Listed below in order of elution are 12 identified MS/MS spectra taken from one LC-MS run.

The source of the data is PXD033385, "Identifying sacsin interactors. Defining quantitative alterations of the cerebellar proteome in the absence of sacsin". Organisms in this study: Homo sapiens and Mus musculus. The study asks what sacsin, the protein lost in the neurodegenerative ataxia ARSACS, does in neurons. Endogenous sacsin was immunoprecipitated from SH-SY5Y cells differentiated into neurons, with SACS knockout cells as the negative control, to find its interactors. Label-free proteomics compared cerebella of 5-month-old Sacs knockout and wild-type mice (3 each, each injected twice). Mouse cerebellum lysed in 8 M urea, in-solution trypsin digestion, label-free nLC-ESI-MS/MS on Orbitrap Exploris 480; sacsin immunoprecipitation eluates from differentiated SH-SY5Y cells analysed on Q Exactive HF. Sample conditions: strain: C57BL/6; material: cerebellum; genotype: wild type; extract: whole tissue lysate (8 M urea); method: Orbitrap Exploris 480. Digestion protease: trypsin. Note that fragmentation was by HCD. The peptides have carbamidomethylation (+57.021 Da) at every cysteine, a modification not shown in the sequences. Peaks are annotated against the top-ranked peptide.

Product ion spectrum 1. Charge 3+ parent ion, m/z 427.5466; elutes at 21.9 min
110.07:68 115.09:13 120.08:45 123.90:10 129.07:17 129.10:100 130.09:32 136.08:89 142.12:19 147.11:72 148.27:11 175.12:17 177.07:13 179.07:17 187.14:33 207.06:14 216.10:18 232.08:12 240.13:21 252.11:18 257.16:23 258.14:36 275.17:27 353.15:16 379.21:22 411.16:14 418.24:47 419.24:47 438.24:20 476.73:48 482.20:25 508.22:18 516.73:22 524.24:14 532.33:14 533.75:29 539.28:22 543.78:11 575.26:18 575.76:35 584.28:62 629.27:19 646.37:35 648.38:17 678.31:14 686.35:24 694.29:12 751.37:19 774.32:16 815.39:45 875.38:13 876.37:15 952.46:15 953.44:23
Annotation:
110.07 imm H
120.08 imm F
129.10 y1-H2O
130.09 y1-NH3
136.08 imm Y
147.11 y1
187.14 a2
216.10 int TN
252.11 int NH
257.16 y2-H2O
258.14 y2-NH3
275.17 y2
353.15 int TNH
438.24 y3
476.73 y7++
482.20 int TNHE
533.75 y8++
539.28 y4
575.76 y9-NH3++
584.28 y9++
686.35 y5
815.39 y6
952.46 y7
Sequences that fit:
1) LTNHEFTYQK	99%
Theoretical neutral mass: 1279.6197 Da
Error: -1.3 ppm
Source protein: Ras GTPase-activating protein 3 (Rasa3, Q60790)
Protein positions: 605-614
Residues the ladder does not order: none

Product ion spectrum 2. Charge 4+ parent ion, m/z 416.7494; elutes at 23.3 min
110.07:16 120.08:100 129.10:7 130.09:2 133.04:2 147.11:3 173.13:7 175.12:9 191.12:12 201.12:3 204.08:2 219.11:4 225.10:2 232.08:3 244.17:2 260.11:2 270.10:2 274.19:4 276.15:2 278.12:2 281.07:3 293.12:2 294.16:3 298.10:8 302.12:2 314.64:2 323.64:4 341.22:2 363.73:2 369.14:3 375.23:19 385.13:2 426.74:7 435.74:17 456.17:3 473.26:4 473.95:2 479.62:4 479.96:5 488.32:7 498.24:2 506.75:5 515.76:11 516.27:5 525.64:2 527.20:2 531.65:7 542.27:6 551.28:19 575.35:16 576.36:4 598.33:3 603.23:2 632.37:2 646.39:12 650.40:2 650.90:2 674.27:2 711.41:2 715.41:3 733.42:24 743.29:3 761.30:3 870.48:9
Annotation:
110.07 imm H
129.10 y1-H2O
130.09 y1-NH3
147.11 y1
479.62 y12+++
479.96 y12+++ iso1
531.65 y14+++
598.33 y5
650.40 y11++
650.90 y11++ iso1
711.41 y6
Sequences that fit:
1) AGVHIKLPHLGKHEK	90%
Theoretical neutral mass: 1662.9682 Da
Error: +0.2 ppm
Source protein: Creatine kinase B-type (Ckb, Q04447)
Protein positions: 293-307
Residues the ladder does not order: G2-V3, I5-H9, G11-E14
Likely also present: FACHSASLTVR (3+), giving y1 175.12, b2 219.11, y2 274.19, y3 375.23, y4 488.32, y5 575.35, y6 646.39, b6 674.27, y7 733.42, b7 761.30, y8 870.48

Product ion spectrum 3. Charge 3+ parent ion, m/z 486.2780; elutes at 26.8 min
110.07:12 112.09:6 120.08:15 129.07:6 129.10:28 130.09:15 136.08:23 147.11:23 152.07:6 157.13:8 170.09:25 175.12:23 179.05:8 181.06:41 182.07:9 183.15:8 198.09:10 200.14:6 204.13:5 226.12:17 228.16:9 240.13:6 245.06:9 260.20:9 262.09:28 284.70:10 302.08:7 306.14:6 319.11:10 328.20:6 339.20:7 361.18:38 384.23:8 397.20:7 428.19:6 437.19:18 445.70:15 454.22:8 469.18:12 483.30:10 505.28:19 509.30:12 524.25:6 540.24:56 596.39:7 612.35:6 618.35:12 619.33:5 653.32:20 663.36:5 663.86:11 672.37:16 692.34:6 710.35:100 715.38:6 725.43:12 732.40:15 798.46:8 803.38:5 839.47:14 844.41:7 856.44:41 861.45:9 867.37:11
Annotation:
112.09 imm R-NH3
129.10 y1-H2O
130.09 y1-NH3
147.11 y1
200.14 a2
384.23 b3
483.30 b4
505.28 y4
596.39 b5
612.35 b10++
618.35 y5
663.36 y11-H2O++
663.86 y11-NH3++
672.37 y11++
715.38 y6-NH3
725.43 b6
732.40 y6
839.47 b7
844.41 y7-NH3
861.45 y7
Sequences that fit:
1) LNRVLENLDRSK	99%
Theoretical neutral mass: 1455.8158 Da
Error: -2.5 ppm
Source protein: BRI3-binding protein (Bri3bp, Q8BXV2)
Protein positions: 240-251
Residues the ladder does not order: N2-R3, D9-R10

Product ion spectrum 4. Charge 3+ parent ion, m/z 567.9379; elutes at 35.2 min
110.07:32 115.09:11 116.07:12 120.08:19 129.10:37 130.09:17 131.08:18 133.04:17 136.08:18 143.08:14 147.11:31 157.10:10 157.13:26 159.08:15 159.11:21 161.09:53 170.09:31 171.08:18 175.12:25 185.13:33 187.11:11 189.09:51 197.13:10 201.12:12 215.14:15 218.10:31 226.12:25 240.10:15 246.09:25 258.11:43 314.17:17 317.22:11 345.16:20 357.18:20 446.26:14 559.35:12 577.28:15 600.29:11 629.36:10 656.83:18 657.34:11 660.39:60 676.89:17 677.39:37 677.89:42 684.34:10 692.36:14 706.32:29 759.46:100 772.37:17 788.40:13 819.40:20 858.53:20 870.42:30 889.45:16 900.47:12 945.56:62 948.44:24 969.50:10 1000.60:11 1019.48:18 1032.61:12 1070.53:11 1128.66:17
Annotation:
110.07 imm H
129.10 y1-H2O
130.09 y1-NH3
131.08 a2
133.04 imm C(cam)
147.11 y1
159.08 b2
600.29 y9++
656.83 y10++
684.34 y5
692.36 y11++
772.37 y12++
870.42 y6
969.50 y7
1070.53 y8
Sequences that fit:
1) ASCALETVWEDRHK	99%
Theoretical neutral mass: 1700.7941 Da
Error: -1.3 ppm
Residues the ladder does not order: A1-S2, E10-H13
Likely also present: IAEIEAEMAR (2+), giving y1 175.12, b2 185.13, b3 314.17, y5 577.28, y6 706.32, y7 819.40, y8 948.44, y9 1019.48

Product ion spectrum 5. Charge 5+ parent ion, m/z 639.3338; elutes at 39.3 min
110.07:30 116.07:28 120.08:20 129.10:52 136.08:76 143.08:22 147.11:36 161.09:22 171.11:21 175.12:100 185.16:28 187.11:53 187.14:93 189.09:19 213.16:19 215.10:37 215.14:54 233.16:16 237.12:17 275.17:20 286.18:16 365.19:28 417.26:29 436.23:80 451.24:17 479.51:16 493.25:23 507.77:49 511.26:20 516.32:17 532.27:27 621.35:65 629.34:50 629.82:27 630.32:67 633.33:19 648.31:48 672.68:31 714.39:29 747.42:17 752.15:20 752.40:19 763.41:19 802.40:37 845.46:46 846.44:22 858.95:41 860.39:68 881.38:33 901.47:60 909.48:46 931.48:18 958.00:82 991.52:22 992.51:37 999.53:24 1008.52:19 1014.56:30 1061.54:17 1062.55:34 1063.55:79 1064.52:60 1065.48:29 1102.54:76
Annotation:
110.07 imm H
129.10 y1-H2O
136.08 imm Y
147.11 y1
161.09 a2
189.09 b2
275.17 y2
451.24 b8++
672.68 y18+++
714.39 y6
802.40 b7
858.95 y15++
901.47 b8
909.48 y16++
958.00 y17++
999.53 y18-H2O++
1008.52 y18++
1014.56 b9
Sequences that fit:
1) STSQRIEVLYTPTAMIRPEPAHPREGQK	90%
Theoretical neutral mass: 3191.6510 Da
Error: -5.7 ppm
Source protein: Cell adhesion molecule 3 (Cadm3, Q99N28)
Protein positions: 220-247
Residues the ladder does not order: S1-T2, S3-E7, A14-H22, P23-G26

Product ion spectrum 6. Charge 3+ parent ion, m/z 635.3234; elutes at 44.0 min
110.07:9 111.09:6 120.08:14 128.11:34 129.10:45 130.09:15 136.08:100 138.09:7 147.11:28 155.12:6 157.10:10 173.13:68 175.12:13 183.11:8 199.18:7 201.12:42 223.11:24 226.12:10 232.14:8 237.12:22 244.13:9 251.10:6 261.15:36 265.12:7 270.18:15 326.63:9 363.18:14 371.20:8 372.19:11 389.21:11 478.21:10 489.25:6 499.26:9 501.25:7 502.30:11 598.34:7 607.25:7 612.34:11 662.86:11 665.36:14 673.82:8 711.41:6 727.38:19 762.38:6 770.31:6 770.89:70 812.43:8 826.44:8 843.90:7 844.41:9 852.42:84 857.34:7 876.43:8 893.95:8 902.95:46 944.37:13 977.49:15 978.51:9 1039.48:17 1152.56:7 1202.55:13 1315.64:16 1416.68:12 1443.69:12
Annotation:
120.08 imm F
129.10 y1-H2O
130.09 y1-NH3
136.08 imm Y
147.11 y1
173.13 a2
183.11 b2-H2O
201.12 b2
223.11 int YS-CO
237.12 int TY-CO
244.13 y2-NH3
251.10 int YS
261.15 y2
265.12 int TY
371.20 y3-H2O
372.19 y3-NH3
389.21 y3
502.30 y4
598.34 y9++
662.86 y10++
665.36 y5
727.38 y11++
762.38 y12-NH3++
770.89 y12++
812.43 y6
843.90 y13-NH3++
844.41 y13-NH3++ iso1
852.42 y13++
893.95 y14-H2O++
902.95 y14++
Sequences that fit:
1) VTYSEENRIFYLQNK	99%
Theoretical neutral mass: 1902.9476 Da
Error: +0.4 ppm
Source protein: Urea transporter 1 (Slc14a1, Q8VHL0)
Protein positions: 362-376
Residues the ladder does not order: N7-I9

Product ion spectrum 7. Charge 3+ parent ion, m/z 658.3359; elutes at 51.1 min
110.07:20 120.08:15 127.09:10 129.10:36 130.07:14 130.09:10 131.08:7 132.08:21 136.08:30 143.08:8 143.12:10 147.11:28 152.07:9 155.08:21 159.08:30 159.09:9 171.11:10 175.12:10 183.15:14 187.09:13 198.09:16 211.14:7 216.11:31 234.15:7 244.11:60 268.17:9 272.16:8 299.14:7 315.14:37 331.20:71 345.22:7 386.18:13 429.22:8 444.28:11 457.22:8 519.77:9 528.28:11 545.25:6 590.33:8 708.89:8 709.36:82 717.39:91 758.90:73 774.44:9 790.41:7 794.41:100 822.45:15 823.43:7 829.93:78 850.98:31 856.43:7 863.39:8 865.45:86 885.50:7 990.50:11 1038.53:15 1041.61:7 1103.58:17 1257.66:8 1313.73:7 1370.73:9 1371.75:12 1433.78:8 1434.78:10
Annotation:
120.08 imm F
143.08 int AA
143.12 int AV-CO
159.09 imm W
171.11 int AV
175.12 y1
216.11 a2
244.11 b2
272.16 int AVT
315.14 b3
345.22 y3
386.18 b4
429.22 a5
457.22 b5
519.77 y9-NH3++
528.28 y9++
709.36 y12++
758.90 y13++
794.41 y14++
829.93 y15++
865.45 y16++
1038.53 y9-NH3
Sequences that fit:
1) GWAAAVTFNPQAREELGR	90%
Theoretical neutral mass: 1971.9915 Da
Error: -2.9 ppm
Source protein: Phosphoribosylformylglycinamidine synthase (Pfas, Q5SUR0)
Protein positions: 1127-1144
Residues the ladder does not order: G1-W2, T7-N9, P10-E15, L16-G17

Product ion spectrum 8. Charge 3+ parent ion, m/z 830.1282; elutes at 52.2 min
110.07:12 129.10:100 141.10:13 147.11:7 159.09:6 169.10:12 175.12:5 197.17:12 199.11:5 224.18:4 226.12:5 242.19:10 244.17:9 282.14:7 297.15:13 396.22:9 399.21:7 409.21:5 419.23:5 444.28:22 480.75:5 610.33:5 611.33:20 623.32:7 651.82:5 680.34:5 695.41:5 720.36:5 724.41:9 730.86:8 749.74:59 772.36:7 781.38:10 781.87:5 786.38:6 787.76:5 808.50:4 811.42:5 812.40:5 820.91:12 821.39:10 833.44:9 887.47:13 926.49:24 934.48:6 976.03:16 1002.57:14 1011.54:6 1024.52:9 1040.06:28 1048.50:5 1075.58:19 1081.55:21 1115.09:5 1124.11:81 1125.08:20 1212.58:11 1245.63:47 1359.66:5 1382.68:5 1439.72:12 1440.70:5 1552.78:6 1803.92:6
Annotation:
110.07 imm H
129.10 y1-H2O
147.11 y1
224.18 b2-H2O
226.12 int PAG
242.19 b2
297.15 int PAGA
396.22 int PAGAV
444.28 y4
623.32 y13++
720.36 y15++
749.74 y24+++
833.44 y17++
926.49 y19++
934.48 y10
976.03 y20++
1011.54 y21++
1040.06 y22++
1075.58 y23++
1115.09 b24++
1124.11 y24++
1245.63 y13
1382.68 y14
1439.72 y15
1552.78 y16
Sequences that fit:
1) KIPAGAVSVLLGHPDVSGSTSAPSLK	99%
Theoretical neutral mass: 2487.3697 Da
Error: -2.8 ppm
Source protein: WASH complex subunit 2 (Washc2, Q6PGL7)
Protein positions: 394-419
Residues the ladder does not order: K1-I2, S8-V9, P14-V16, S17-A22, P23-S24

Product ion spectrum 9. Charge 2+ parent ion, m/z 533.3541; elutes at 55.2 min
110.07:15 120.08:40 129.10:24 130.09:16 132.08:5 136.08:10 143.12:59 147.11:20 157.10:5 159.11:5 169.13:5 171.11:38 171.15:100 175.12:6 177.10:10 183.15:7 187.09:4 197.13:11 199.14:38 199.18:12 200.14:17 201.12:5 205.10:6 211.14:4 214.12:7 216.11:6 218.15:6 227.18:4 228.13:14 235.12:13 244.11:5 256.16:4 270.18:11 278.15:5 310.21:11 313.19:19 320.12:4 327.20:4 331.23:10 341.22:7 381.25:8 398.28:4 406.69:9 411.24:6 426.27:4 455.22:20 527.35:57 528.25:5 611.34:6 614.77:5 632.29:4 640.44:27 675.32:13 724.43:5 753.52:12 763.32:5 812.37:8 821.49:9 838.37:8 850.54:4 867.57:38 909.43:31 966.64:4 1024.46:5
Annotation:
129.10 y1-H2O
130.09 y1-NH3
147.11 y1
169.13 int PV-CO
171.15 a2
183.15 int IP-CO
197.13 int PV
199.14 b2
199.18 int II-CO
200.14 y2-H2O
201.12 y2-NH3
211.14 int IP
214.12 int VN
218.15 y2
227.18 int II
228.13 int NI
310.21 int IPV
313.19 b3
327.20 int VNI
331.23 y3
341.22 int NII
381.25 int PVIA
398.28 a4
426.27 b4
527.35 y5
640.44 y6
753.52 y7
850.54 y8-NH3
867.57 y8
966.64 y9
Sequences that fit:
1) VVNIIPVIAK	99%
Theoretical neutral mass: 1064.6958 Da
Error: -2.0 ppm
Residues the ladder does not order: P6-V7
Likely also present: AVVVGFDPHFSYMK (3+), giving b2 171.11, b3 270.18, y2 278.15, y4 528.25, y5 675.32, y6 812.37, y7 909.43, y8 1024.46

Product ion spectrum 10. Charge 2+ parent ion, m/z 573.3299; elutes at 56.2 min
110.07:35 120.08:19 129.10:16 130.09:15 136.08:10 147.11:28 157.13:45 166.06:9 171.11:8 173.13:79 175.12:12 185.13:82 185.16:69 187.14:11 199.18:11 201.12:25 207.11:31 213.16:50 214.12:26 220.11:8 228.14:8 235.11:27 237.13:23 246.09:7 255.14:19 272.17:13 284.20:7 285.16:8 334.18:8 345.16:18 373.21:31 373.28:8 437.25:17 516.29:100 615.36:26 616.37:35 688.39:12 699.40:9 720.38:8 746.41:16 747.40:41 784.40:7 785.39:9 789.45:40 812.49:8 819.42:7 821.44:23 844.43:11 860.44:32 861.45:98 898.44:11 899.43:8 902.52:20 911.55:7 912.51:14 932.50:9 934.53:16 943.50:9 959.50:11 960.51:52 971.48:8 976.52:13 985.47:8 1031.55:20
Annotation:
120.08 imm F
129.10 y1-H2O
130.09 y1-NH3
147.11 y1
207.11 a2
235.11 b2
334.18 b3
373.21 y3
699.40 y6
812.49 y7
911.55 y8
Sequences that fit:
1) SFVINIVPEK	90%
Theoretical neutral mass: 1144.6492 Da
Error: -3.5 ppm
Source protein: Intermembrane lipid transfer protein VPS13A (Vps13a, Q5H8C4)
Protein positions: 2069-2078
Residues the ladder does not order: S1-F2, N5-V7, P8-E9

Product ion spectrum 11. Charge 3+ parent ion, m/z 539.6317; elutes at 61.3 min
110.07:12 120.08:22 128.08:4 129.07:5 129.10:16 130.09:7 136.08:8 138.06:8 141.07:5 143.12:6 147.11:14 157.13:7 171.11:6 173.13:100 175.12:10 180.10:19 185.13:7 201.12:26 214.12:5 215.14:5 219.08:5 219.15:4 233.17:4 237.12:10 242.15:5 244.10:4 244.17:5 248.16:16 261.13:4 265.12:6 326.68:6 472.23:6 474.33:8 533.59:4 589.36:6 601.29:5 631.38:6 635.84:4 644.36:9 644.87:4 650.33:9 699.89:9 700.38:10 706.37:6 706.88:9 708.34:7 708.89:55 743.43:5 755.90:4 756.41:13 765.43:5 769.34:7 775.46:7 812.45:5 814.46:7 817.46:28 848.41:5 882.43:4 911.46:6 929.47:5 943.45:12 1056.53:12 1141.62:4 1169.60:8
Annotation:
129.10 y1-H2O
130.09 y1-NH3
143.12 int VA-CO
147.11 y1
171.11 int VA
173.13 a2
201.12 b2
215.14 int IT
242.15 int VAA
248.16 y2
474.33 y4
589.36 y5
601.29 b5
644.36 y12++
699.89 y13-H2O++
700.38 y13-NH3++
708.89 y13++
756.41 y14-H2O++
765.43 y14++
775.46 y7
911.46 b9-H2O
929.47 b9
Sequences that fit:
1) SLEDRVAASVDLITK	99%
Theoretical neutral mass: 1615.8781 Da
Error: -3.0 ppm
Source protein: Fatty acid synthase (Fasn, P19096)
Protein positions: 2385-2399
Residues the ladder does not order: D4-R5, V6-A8

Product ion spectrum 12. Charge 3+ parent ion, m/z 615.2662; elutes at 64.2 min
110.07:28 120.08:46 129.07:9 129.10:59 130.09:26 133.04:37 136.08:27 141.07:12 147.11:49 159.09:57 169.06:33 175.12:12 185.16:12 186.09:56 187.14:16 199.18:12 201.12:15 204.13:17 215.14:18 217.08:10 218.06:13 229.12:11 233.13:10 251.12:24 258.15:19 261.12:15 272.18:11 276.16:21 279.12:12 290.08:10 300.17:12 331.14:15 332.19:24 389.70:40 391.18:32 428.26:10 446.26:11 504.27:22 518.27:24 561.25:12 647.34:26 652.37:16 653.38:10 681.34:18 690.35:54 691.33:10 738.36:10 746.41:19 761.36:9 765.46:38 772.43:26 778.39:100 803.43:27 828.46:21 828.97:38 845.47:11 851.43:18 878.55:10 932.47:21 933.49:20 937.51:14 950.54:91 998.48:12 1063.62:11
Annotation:
120.08 imm F
129.10 y1-H2O
130.09 y1-NH3
133.04 imm C(cam)
147.11 y1
159.09 imm W
251.12 a2
258.15 y2-H2O
276.16 y2
279.12 b2
391.18 y3
504.27 y4
690.35 y5
803.43 y6
932.47 y7
Sequences that fit:
1) MFSEADACELWIDEK	99%
Theoretical neutral mass: 1842.7804 Da
Error: -2.0 ppm
Residues the ladder does not order: M1-F2, S3-C8